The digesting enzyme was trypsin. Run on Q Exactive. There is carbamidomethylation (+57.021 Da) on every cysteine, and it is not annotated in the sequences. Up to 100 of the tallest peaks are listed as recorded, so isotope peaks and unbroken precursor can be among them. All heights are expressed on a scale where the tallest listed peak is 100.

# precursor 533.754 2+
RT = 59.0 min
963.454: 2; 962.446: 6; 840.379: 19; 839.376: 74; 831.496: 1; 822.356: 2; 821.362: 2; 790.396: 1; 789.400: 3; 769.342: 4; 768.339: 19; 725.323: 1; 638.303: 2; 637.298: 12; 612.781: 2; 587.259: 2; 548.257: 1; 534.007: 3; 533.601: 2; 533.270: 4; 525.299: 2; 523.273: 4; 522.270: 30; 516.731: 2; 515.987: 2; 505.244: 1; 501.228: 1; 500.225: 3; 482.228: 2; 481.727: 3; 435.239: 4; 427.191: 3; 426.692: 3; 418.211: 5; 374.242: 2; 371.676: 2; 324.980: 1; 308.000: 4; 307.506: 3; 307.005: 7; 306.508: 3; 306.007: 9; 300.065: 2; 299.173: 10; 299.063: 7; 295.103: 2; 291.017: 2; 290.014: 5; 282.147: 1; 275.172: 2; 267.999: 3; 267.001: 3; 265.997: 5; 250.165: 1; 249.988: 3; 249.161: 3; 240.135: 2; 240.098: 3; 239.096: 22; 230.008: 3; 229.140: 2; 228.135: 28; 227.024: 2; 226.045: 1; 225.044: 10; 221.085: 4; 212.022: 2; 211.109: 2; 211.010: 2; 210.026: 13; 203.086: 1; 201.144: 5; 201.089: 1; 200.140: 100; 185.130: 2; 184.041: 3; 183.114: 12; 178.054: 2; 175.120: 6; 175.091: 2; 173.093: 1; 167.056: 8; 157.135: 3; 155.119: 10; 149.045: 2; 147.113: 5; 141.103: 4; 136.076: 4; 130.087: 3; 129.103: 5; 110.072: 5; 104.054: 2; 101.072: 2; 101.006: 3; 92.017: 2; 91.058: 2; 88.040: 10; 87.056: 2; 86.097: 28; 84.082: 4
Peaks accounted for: 175.12 = y_1 +R | 435.24 = y_3 +PY | 522.27 = y_4 +S | 637.30 = y_5 +D | 768.34 = y_6 +M | 839.38 = y_7 +A | 228.14 = b_2 +NI | 299.17 = b_3 +A | 418.21 = y_3-17 | 505.24 = y_4-17 | 821.36 = y_7-18 | 211.11 = b_2-17 | 282.15 = b_3-17 | 87.06 = a_1 | 200.14 = a_2 | 157.14 = IA-28 internal | 175.09 = AM-28 internal | 185.13 = IA internal | 203.09 = AM internal | 86.10 = immonium L/I | 88.04 = immonium D | 104.05 = immonium M | 136.08 = immonium Y | 201.14 = a_2 M+1 | 229.14 = b_2 M+1 | 523.27 = y_4 M+1 | 638.30 = y_5 M+1 | 769.34 = y_6 M+1 | 840.38 = y_7 M+1
ID: NIAMDSPYR
Confidence: 99%
Mods: none | Molecular formula: C45H71N13O15S | Calculated mass: 1065.4913 Da | Backbone bonds with an ion: 6 of 8 | Observed mass: 1065.493 Da | Order not shown by the fragments: N1-I2, P7-Y8